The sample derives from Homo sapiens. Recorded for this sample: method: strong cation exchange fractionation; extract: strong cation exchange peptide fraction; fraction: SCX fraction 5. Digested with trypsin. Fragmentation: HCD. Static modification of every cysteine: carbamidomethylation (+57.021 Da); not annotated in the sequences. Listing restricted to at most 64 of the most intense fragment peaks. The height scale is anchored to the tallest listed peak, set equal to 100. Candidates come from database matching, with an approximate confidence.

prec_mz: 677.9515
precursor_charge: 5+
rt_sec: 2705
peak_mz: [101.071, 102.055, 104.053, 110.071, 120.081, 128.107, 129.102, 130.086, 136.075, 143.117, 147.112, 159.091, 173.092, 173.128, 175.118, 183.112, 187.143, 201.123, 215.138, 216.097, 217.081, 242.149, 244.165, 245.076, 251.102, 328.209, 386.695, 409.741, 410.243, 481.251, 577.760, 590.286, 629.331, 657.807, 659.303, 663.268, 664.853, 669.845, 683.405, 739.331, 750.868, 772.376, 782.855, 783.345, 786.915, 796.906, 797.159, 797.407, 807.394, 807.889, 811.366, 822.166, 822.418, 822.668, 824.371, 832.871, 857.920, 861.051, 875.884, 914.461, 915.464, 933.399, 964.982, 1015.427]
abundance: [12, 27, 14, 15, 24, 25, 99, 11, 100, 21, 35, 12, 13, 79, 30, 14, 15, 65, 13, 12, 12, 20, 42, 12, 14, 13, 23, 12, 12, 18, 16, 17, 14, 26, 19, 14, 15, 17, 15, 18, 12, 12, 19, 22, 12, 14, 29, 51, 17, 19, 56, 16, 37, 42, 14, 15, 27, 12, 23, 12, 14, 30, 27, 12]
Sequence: VTAEDKGTGNKNKITITNDQNRLTPEEIER via the M+1 peak
Chance of being right: 0.50
Other contenders: VTAEDKGTGNKN[+0.9840]KITITNDQNRLTPEEIER (0.25); VTAEDKGTGN[+0.9840]KNKITITNDQNRLTPEEIER (0.20)
Source protein: Endoplasmic reticulum chaperone BiP (HSPA5, P11021)
Protein positions: 511-540
Observed mass: 3384.721 Da (M+1 peak)
Identified fragments for the leading candidate: 175.118 = y1, 772.376 = y6, 386.695 = y6^2, 807.394 = y13^2, 857.920 = y14^2, 914.461 = y15^2, 964.982 = y16^2, 201.123 = b2, 629.331 = b18^3, 183.112 = b2-H2O, 173.128 = a2, 244.165 = a3, 216.097 = int. GTG, 101.071 = imm(Q), 102.055 = imm(E), 807.889 = y13^2 M+1